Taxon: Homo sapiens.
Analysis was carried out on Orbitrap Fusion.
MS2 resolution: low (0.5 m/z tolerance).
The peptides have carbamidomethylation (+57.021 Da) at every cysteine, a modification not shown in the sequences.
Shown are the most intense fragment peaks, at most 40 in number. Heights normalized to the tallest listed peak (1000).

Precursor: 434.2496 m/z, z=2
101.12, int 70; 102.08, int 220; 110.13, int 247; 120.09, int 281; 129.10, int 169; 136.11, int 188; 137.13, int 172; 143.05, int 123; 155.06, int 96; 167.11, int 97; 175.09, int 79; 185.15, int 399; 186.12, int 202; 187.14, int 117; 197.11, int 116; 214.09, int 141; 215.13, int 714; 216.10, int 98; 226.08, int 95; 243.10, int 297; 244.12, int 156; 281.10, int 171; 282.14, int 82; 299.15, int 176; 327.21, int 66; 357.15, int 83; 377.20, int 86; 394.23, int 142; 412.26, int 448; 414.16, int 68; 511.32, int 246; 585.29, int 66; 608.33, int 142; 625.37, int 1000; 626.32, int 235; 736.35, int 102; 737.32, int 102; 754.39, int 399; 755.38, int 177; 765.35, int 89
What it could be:
1. LENVLNR[Label:13C(6)15N(4)]	0.99
Elemental formula: C30[13C]6H64N8[15N]4O12
Calculated monoisotopic mass: 866.4849 Da
Precursor mass error: -0.3 ppm
Intensity explained: 59%
Cleavages seen: 6 of 6
Protein's organism: Homo sapiens
Observed mass: 866.485 Da
Order not fixed by the main ion series: none
Labelled peaks: 185.15 y_1 +R[Label:13C(6)15N(4)] | 299.15 y_2 +N | 412.26 y_3 +L | 511.32 y_4 +V | 625.37 y_5 +N | 754.39 y_6 +E | 243.10 b_2 +LE | 357.15 b_3 +N | 167.11 y_1-H2O | 281.10 y_2-H2O | 394.23 y_3-H2O | 608.33 y_5-NH3 | 215.13 a_2 | 626.32 y_5 13C | 755.38 y_6 13C